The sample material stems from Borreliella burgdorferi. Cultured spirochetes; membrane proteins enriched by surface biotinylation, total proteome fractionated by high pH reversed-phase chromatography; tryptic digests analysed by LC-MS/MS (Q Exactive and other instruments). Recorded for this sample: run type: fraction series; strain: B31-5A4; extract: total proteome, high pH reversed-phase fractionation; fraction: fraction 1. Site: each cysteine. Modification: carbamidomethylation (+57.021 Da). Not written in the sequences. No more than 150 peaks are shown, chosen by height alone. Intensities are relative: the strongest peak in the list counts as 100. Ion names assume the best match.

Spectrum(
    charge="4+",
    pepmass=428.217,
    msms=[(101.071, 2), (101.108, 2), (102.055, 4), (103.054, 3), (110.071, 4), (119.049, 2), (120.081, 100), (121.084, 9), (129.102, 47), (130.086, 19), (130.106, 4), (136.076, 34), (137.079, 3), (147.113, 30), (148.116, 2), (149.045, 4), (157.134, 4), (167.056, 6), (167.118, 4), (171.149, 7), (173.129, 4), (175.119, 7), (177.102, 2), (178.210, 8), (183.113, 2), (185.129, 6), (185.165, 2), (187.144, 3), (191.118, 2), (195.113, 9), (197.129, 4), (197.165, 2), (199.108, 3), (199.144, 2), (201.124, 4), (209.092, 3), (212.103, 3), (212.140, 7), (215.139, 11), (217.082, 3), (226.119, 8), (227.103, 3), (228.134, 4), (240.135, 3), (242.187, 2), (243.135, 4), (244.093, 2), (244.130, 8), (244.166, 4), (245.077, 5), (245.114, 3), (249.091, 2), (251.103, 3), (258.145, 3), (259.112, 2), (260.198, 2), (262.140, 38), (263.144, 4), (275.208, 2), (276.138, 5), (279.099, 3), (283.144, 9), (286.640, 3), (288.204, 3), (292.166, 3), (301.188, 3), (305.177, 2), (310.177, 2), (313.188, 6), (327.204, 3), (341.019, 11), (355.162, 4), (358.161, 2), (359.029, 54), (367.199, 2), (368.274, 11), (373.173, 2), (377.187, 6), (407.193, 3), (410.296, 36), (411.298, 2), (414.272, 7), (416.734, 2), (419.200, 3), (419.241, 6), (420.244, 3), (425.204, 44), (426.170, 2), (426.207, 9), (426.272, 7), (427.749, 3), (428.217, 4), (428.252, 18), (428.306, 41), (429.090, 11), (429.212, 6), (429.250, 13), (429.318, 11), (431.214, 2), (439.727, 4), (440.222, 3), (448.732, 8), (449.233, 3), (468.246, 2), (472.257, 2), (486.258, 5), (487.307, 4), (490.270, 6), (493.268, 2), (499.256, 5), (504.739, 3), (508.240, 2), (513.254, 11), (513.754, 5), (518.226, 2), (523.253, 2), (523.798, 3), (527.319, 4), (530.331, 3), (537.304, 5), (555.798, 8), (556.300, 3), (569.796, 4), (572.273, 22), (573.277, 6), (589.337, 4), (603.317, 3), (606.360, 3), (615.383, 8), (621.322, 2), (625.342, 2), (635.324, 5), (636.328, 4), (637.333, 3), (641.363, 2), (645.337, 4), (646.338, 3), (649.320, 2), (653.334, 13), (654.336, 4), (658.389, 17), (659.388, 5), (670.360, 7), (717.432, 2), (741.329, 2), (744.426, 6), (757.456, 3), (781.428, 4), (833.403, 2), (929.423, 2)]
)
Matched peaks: 147.113 is y1 +K | 262.140 is y2 +D | 425.204 is y3 +Y | 572.273 is y4 +F | 286.640 is y4^2 | 929.423 is y7 +DEL | 276.138 is b2 +KM(ox) | 377.187 is b3 +T | 490.270 is b4 +L | 653.334 is b5 +Y | 781.428 is b6 +K | 448.732 is b7^2 +D | 513.254 is b8^2 +E | 569.796 is b9^2 +L | 129.102 is y1-H2O | 130.086 is y1-NH3 | 244.130 is y2-H2O | 245.114 is y2-NH3 | 407.193 is y3-H2O | 212.140 is b2-CH4SO | 259.112 is b2-NH3 | 313.188 is b3-CH4SO | 426.272 is b4-CH4SO | 472.257 is b4-H2O | 589.337 is b5-CH4SO | 635.324 is b5-H2O | 717.432 is b6-CH4SO | 439.727 is b7-H2O^2 | 440.222 is b7-NH3^2 | 504.739 is b8-NH3^2 | 101.108 is a1 | 625.342 is a5 | 428.217 is p^4 | 187.144 is internal TL-CO | 197.129 is internal TL-H2O | 215.139 is internal TL | 217.082 is internal DE-CO | 243.135 is internal EL | 245.077 is internal DE | 249.091 is internal M(ox)T | 251.103 is internal YD-CO | 279.099 is internal YD | 292.166 is internal YK | 355.162 is internal KDE-H2O | 358.161 is internal DEL | 373.173 is internal KDE | 426.170 is internal FYD | 486.258 is internal KDEL | 102.055 is E immonium | 120.081 is F immonium | 136.076 is Y immonium | 121.084 is F immonium 13C | 130.106 is y1-H2O 13C | 137.079 is Y immonium 13C | 148.116 is y1 13C | 263.144 is y2 13C | 426.207 is y3 13C | 449.233 is b7^2 13C | 513.754 is b8^2 13C | 573.277 is y4 13C | 636.328 is b5-H2O 13C | 637.333 is b5-H2O 13C2 | 654.336 is b5 13C
Interpretation: KM(ox)TLYKDELFYDK
Reliability: 99%
Modified residues: oxidation on M2; Formula: C79H120N16O24S; Theoretical neutral mass: 1708.8382 Da; Stretches of unproven order: K1-M2